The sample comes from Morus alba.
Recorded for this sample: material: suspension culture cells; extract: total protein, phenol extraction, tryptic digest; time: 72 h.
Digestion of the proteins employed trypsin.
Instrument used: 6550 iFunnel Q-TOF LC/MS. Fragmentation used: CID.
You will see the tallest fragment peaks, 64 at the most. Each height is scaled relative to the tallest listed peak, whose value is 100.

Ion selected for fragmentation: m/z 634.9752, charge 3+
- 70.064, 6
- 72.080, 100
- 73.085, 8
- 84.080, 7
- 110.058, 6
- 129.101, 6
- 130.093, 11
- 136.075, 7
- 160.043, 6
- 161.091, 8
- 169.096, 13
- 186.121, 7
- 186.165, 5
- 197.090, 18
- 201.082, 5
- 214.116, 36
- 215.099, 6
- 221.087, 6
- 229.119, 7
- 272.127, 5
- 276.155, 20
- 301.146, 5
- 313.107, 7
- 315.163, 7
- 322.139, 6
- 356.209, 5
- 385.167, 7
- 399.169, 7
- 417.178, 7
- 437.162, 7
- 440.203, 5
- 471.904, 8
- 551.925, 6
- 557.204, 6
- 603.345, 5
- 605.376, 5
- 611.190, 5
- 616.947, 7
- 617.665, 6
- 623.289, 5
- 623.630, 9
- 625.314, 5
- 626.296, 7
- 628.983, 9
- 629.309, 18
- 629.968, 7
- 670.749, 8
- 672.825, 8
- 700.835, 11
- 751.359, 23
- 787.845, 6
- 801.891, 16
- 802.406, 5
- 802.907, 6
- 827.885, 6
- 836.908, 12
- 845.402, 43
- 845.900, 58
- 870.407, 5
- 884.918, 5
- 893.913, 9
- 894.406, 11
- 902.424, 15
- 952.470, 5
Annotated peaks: 72.080 -> imm V, 84.080 -> imm K-NH3, 129.101 -> y1-H2O, 136.075 -> imm Y, 186.121 -> a2, 197.090 -> b2-NH3, 214.116 -> b2, 229.119 -> internal ID, 276.155 -> y2, 301.146 -> b3, 322.139 -> internal TGY, 385.167 -> b4-NH3, 628.983 -> p-H2O+++, 629.309 -> p-NH3+++, 700.835 -> y11++, 751.359 -> y12++, 801.891 -> y13++, 845.402 -> y14++, 845.900 -> y14++ isotope, 870.407 -> b15-NH3++, 893.913 -> y15-NH3++, 894.406 -> y15-NH3++ isotope, 902.424 -> y15++, 952.470 -> y7
Putative peptide: VNSTTGYIDYDRLEEK
Chance of being right: 0.90
Modified residues: none | Formula: C82H127N21O31 | Calculated monoisotopic mass: 1901.9007 Da | Precursor error: +1.6 ppm | Share of listed intensity explained: 63% | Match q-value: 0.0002 | Protein: Serine hydroxymethyltransferase (L484_026837, W9RUJ2) | Residues: 161-176